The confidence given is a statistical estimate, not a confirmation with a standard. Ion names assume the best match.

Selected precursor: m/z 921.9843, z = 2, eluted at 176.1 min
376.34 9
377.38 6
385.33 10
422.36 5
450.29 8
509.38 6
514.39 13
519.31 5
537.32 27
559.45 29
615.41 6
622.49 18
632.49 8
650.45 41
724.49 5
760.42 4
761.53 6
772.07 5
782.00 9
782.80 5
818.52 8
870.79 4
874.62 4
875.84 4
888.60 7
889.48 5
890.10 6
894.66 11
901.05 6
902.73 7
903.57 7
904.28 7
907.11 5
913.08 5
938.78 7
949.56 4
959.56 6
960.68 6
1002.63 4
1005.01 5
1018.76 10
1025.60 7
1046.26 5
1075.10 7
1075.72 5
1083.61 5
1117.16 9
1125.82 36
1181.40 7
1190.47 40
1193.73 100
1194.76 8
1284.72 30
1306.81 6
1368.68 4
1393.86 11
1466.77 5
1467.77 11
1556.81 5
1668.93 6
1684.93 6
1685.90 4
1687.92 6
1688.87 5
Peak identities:
  559.45 y(5)
  761.53 y(7)
  818.52 y(8)
  949.56 y(9)
  1193.73 y(11)
  1306.81 y(12)
  1393.86 y(13)
  1556.81 y(14)
  450.29 b(2)
  537.32 b(3)
  650.45 b(4)
  894.66 b(6)
  1025.60 b(7)
  1284.72 b(10)
  1668.93 b(14)
  519.31 b(3)-H2O
  632.49 b(4)-H2O
  422.36 a(2)
  509.38 a(3)
  622.49 a(4)
  913.08 precursor-H2O(2+)
  1194.76 y(11)+i
Leading candidate: (+229.16)-GYSIPFMGSDVSVVR (confidence 99%)
Mods: a TMT 6/10/11-plex tag on the N-terminus | Formula: C80[13C]4H132N19[15N]O24S | Share of listed intensity explained: 52% | Source protein: Saccharopine dehydrogenase-like oxidoreductase (SCCPDH, Q8NBX0) | Location: 243-257 | Taxon: Homo sapiens | Observed mass: 1841.954 Da | Order not fixed by the main ion series: P5-F6, S9-D10, V11-V14

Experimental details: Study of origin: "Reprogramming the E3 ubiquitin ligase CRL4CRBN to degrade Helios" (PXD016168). Species sampled: Homo sapiens. Sample conditions: run type: fraction series; strain: Jurkat; material: cells; health: T-cell acute lymphoblastic leukemia cell line; time: 4 hours; tmt channels: vehicle (DMSO) x3, ALV1 1 µM, ALV2 1 µM; fraction: 20. The protease used was trypsin. Instrument used: Orbitrap Fusion Lumos. Fragmentation used: CID. The fragment scans are low resolution (about ±0.5 m/z).